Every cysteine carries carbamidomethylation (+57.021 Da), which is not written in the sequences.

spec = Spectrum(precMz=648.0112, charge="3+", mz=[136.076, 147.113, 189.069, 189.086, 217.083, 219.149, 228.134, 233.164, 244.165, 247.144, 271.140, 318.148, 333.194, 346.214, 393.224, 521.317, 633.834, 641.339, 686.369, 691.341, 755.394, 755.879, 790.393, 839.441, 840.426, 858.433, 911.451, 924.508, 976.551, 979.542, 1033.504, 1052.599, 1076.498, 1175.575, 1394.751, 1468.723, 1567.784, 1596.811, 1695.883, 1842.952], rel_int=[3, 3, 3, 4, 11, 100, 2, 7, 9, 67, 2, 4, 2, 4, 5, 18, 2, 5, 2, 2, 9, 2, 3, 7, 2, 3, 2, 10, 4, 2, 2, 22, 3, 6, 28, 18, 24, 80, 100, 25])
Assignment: VFVSDINDFRLDFARK - secure
Error: +0.5 ppm | Matched intensity: 79% | From protein: Putative NAD-dependent alcohol dehydrogenase (NVIE_008530, A0A060HHN2) | Measured neutral mass: 1941.012 Da
Fragment matches: 1695.883: y14 | 219.149: a2 | 1596.811: y13 | 247.144: b2 | 1394.751: y11 | 1842.952: y15 | 1052.599: y8 | 521.317: y4 | 755.394: y12++ | 839.441: y14-H2O++ | 1175.575: b10-H2O | 641.339: y10++ | 346.214: b3 | 147.113: y1 | 790.393: y13-NH3++ | 228.134: int. IN

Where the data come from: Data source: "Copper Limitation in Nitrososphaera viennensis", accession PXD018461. Sample source (organism): Nitrososphaera viennensis EN76. Sample details: strain: EN76; material: cells; treatment: copper limitation (TETA chelator); time: 13 days; extract: TRIzol protein extract. Digestion enzyme: trypsin. The instrument used was Q Exactive Plus. The software merged each recognised isotope cluster into one peak at charge 1.